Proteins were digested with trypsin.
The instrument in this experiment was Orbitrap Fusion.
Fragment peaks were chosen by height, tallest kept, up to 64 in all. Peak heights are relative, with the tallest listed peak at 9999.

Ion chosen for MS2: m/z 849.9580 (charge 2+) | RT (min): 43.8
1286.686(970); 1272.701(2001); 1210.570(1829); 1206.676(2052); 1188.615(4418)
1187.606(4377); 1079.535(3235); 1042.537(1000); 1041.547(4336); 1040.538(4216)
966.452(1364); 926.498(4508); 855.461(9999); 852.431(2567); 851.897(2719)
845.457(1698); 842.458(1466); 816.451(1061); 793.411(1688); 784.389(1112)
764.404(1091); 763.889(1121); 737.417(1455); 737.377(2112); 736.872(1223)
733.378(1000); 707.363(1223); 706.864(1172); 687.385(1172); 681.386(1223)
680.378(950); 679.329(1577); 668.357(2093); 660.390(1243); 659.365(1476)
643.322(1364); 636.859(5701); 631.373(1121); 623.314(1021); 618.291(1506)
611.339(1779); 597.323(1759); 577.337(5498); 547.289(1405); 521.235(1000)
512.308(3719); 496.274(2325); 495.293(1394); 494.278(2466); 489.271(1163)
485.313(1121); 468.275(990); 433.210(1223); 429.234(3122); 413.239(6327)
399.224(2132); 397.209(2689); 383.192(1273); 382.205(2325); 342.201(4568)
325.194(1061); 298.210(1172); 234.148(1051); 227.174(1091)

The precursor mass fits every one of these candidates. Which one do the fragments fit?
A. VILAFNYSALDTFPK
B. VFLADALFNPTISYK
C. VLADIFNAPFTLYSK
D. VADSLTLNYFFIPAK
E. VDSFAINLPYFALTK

Answer: C
A count of matched b and y ions gives 0 for A, 2 for B, 9 for C, 0 for D and 0 for E.

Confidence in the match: confident, 99%
Labelled peaks: y7+ (855.461), internal LADI (413.239), y8+ (926.498), y10+ isotope (1188.615), y10+ (1187.606), y9+ isotope (1041.547), y9+ (1040.538), b5+ (512.308), y3+ (397.209), b4+ (399.224), y5+ (611.339), y2+ (234.148)